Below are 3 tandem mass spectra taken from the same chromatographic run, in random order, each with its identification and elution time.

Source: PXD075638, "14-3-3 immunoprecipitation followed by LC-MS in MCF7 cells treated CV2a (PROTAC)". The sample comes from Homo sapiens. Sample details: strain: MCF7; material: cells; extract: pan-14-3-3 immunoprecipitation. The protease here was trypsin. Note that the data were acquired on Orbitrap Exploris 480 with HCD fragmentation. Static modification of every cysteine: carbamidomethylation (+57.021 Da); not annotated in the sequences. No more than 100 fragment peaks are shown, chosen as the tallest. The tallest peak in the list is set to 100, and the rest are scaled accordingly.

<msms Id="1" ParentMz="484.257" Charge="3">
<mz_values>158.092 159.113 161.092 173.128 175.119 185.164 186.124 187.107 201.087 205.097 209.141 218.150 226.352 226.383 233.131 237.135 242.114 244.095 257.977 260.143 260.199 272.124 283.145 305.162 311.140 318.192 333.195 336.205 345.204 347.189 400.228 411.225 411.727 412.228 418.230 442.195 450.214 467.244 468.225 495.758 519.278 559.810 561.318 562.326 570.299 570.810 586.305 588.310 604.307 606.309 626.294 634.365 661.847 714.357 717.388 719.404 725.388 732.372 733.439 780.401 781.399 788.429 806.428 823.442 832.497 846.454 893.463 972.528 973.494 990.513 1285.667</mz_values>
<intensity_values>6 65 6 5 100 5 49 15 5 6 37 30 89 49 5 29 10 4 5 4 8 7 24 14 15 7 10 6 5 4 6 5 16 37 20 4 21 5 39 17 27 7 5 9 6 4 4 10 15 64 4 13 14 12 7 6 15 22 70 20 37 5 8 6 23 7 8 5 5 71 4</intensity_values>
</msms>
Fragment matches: y10 = 990.513; y6 = 606.309; y2 = 218.150; y5 = 519.278; b8 = 732.372; y4 = 418.230; y10^2 = 495.758; y13^2 = 661.847; b8-18 = 714.357; int(FGK) = 333.195; y12^2 = 588.310; y9 = 893.463; y8 = 806.428; y11^2 = 559.810; int(PSS) = 272.124; y7 = 719.404; y10-17 = 973.494; y8-18 = 788.429; y3 = 347.189; y5^2 = 260.143
Call: GAFGKPSSLSTAEAK 0.99
RT (min): 20.7

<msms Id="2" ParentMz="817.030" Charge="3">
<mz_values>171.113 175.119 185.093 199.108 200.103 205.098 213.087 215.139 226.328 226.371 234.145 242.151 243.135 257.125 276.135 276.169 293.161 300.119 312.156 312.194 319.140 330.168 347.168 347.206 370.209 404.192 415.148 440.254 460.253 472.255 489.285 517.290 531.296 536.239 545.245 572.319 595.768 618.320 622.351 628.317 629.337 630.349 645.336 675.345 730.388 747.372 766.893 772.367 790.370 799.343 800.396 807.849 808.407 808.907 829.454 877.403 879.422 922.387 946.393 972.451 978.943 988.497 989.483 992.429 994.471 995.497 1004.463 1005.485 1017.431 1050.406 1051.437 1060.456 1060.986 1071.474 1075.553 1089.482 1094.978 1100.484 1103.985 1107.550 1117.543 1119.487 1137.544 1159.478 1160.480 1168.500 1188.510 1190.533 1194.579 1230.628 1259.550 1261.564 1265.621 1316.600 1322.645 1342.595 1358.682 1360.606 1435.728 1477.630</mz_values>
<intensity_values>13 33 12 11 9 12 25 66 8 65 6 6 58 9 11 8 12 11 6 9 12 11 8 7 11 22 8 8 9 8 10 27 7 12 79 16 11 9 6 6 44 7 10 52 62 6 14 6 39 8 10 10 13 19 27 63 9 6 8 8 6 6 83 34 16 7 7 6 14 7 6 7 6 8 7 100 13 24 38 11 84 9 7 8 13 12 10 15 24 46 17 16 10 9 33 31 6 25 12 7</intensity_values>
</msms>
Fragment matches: y11 = 1089.482; y11^2 = 545.245; a2 = 215.139; y9 = 877.403; b2 = 243.135; y7 = 675.345; y8 = 790.370; y21^2 = 1103.985; y10 = 992.429; y1 = 175.119; b12-18 = 1342.595; int(PD) = 213.087; b12 = 1360.606; b11 = 1259.550; y13 = 1261.564; y12 = 1190.533; y21-18^2 = 1094.978; int(LG) = 171.113; y11-18^2 = 536.239; int(PD-28) = 185.093; y22^2 = 1168.500; int(PDS) = 300.119; y12^2 = 595.768; int(TP) = 199.108; b3 = 330.168; y16^2 = 807.849; b10 = 1188.510; y6 = 618.320; y4 = 460.253; y11-18 = 1071.474; y16-17^2 = 799.343; int(PDSN(+0.98)) = 415.148; b8 = 972.451; y22-18^2 = 1159.478; y3 = 347.168; y15 = 1477.630; y20^2 = 1060.456; y5 = 531.296; y18^2 = 922.387; y8-18 = 772.367; y19^2 = 978.943; int(ALG) = 242.151; b3-18 = 312.156
Call: IESYLNDHSEATPDSN(+0.98)GSALGDR 0.99
RT (min): 39.7

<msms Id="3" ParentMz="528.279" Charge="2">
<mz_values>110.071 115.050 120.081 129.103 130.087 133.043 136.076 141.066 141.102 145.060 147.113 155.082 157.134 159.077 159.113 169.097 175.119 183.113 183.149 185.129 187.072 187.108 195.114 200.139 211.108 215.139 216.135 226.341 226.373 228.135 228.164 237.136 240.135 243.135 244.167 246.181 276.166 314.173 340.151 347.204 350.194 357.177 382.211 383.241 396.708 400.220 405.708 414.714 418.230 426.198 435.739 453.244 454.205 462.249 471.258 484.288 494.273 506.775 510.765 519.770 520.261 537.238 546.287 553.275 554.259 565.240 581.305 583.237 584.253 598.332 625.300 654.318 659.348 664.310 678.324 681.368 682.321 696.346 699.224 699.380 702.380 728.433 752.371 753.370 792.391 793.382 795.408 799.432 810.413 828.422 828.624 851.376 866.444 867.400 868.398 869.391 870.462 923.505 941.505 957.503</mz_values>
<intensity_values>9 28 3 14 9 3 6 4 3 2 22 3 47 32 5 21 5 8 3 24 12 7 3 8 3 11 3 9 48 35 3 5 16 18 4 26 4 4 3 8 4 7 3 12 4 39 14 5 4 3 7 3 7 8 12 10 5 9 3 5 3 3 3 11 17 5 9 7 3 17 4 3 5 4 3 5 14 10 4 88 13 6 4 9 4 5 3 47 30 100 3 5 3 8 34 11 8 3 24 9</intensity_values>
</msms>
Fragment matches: y7 = 828.422; y6 = 699.380; b2 = 228.135; y7-18 = 810.413; b1 = 115.050; y2 = 246.181; y8 = 941.505; y1 = 147.113; int(LE) = 243.135; y5 = 598.332; b5-18 = 554.259; y7-18^2 = 405.708; y1-18 = 129.103; y8^2 = 471.258; y3 = 383.241; int(LE-28) = 215.139; y4 = 484.288; y1-17 = 130.087; immonium H = 110.071; y5-17 = 581.305; y8-18^2 = 462.249; a2 = 200.139; b3 = 357.177; int(TNTH) = 454.205; parent-17^2 = 519.770; y6-18 = 681.368; int(HV) = 237.136; y7^2 = 414.714; y6^2 = 350.194; y8-18 = 923.505
Call: (+43.01)-ALETNTHVK 0.85
RT (min): 20.4